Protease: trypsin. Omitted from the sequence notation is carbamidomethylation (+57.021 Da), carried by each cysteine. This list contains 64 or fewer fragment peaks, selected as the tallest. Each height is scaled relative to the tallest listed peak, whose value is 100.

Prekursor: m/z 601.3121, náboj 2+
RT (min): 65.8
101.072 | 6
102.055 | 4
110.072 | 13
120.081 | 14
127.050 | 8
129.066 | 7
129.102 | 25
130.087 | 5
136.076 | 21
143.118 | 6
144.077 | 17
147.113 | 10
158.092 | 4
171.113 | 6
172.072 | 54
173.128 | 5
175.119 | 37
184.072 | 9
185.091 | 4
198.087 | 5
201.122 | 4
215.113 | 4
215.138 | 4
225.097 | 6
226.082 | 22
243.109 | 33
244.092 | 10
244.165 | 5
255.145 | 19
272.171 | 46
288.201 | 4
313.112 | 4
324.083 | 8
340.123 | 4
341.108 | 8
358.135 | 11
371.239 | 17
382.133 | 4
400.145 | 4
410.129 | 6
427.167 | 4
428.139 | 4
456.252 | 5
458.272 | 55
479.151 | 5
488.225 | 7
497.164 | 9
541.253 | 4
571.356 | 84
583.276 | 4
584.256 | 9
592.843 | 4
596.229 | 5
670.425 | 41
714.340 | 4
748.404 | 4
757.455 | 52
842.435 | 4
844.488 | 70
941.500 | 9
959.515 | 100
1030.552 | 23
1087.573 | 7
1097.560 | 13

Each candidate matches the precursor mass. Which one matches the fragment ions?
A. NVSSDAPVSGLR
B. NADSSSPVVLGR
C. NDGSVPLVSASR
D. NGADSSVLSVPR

Selected: D, NGADSSVLSVPR. Ion matches (b and y): 3 for A, 2 for B, 3 for C and 14 for D.

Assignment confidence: 99%
Interpreted peaks:
y9 959.515
y5 571.356
y8 844.488
y4 458.272
b2 172.072
y7 757.455
y2 272.171
y6 670.425
y1 175.119
b3 243.109
y10 1030.552
b3-17 226.082
y2-17 255.145
y3 371.239
a2 144.077
b4 358.135
GAD internal 244.092
y9-18 941.500
b4-17 341.108
y11 1087.573
GA internal 129.066
b3-18 225.097
GA-28 internal 101.072
LS-28 internal 173.128
LS internal 201.122
a3 215.113
y1-17 158.092
b5-17 428.139
b4-18 340.123